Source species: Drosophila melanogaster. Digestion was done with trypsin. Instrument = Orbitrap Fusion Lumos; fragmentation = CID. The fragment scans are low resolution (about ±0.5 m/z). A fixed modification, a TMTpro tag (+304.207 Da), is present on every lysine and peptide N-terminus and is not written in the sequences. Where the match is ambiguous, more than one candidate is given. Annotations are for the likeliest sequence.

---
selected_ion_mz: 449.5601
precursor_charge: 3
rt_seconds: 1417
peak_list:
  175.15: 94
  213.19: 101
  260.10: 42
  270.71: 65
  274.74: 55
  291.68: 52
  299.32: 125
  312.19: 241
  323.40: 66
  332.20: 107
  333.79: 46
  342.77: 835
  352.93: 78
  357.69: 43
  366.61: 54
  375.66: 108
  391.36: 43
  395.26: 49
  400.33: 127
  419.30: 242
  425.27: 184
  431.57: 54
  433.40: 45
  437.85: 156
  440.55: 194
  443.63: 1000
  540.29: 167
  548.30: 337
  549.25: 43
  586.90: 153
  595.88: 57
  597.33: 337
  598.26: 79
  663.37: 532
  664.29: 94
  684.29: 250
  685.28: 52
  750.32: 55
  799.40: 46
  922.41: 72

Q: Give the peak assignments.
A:
m/z 175.15: y1
m/z 312.19: y2
m/z 425.27: y3
m/z 213.19: y3++
m/z 540.29: y4
m/z 270.71: y4++
m/z 597.33: y5
m/z 299.32: y5++
m/z 684.29: y6
m/z 342.77: y6++
m/z 799.40: y7
m/z 400.33: y7++
m/z 419.30: b1
m/z 548.30: b2
m/z 663.37: b3
m/z 332.20: b3++
m/z 750.32: b4
m/z 375.66: b4++
m/z 922.41: b6
m/z 586.90: b8++
m/z 333.79: y6-H2O++
m/z 395.26: b5-H2O++
m/z 443.63: parent-H2O+++
m/z 549.25: b2 M+1
m/z 598.26: y5 M+1
m/z 664.29: b3 M+1
m/z 685.28: y6 M+1

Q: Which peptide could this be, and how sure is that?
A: NEDSGDIHR (prob. 99%)